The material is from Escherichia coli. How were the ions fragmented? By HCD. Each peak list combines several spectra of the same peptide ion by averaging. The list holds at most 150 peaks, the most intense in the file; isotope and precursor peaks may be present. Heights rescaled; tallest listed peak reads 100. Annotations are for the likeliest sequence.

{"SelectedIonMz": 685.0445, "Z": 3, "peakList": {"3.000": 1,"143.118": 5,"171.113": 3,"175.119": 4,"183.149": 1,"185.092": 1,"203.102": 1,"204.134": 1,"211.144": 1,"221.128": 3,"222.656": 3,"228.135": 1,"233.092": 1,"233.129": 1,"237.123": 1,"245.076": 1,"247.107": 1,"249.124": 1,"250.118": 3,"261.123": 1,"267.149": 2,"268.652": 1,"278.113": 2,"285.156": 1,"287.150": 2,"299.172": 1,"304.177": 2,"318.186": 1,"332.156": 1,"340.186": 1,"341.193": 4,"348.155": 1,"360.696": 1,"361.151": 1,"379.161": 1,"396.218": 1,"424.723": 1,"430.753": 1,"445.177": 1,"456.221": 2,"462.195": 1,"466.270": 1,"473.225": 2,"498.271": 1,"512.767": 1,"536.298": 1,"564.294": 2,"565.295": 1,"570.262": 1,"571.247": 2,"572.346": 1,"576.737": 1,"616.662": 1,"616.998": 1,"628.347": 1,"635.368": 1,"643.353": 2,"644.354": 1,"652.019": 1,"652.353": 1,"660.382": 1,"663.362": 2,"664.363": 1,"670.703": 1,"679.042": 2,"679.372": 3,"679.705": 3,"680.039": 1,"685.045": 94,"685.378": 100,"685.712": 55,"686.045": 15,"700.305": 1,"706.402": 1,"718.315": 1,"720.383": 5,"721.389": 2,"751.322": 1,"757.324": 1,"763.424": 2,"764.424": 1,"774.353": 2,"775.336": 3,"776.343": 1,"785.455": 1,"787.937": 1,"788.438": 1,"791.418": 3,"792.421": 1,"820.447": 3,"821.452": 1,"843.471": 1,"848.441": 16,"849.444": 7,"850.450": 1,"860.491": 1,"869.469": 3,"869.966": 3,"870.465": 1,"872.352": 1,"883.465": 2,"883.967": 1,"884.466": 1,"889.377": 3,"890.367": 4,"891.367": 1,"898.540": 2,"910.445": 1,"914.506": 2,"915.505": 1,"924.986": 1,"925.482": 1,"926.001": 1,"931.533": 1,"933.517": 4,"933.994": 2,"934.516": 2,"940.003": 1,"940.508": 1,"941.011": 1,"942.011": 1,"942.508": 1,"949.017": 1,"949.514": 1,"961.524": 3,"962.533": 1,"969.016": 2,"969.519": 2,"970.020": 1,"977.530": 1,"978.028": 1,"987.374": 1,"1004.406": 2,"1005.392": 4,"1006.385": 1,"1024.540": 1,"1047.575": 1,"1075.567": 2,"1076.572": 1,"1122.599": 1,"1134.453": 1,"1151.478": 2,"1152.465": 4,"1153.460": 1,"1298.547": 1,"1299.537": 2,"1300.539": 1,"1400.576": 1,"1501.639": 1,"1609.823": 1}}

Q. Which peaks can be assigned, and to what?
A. 175.119 = y1 | 222.656 = y3^2 | 660.382 = y5 | 860.491 = y7 | 430.753 = y7^2 | 931.533 = y8 | 466.270 = y8^2 | 572.346 = y10^2 | 942.011 = y15^2 | 628.347 = y15^3 | 977.530 = y16^2 | 652.019 = y16^3 | 171.113 = b2 | 299.172 = b3 | 910.445 = b7 | 1122.599 = b9 | 1609.823 = b14 | 883.465 = b15^2 | 940.003 = b16^2 | 643.353 = y5-17 | 843.471 = y7-17 | 914.506 = y8-17 | 706.402 = y12-17^2 | 787.937 = y13-17^2 | 869.469 = y14-17^2 | 969.016 = y16-17^2 | 143.118 = a2 | 679.042 = prec-18^3 | 679.372 = prec-17^3 | 685.045 = prec^3 | 644.354 = y5-17+i | 652.353 = y16^3+i | 679.705 = prec-17^3+i | 680.039 = prec-17^3+2i | 685.378 = prec^3+i | 685.712 = prec^3+2i | 686.045 = prec^3+3i | 788.438 = y13-17^2+i | 869.966 = y14-17^2+i | 870.465 = y14-17^2+2i | 883.967 = b15^2+i | 884.466 = b15^2+2i | 915.505 = y8-17+i | 940.508 = b16^2+i | 941.011 = b16^2+2i | 942.508 = y15^2+i | 969.519 = y16-17^2+i | 970.020 = y16-17^2+2i | 978.028 = y16^2+i

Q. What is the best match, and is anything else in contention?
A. {"VAQYYRELVASLSERLR": 0.99}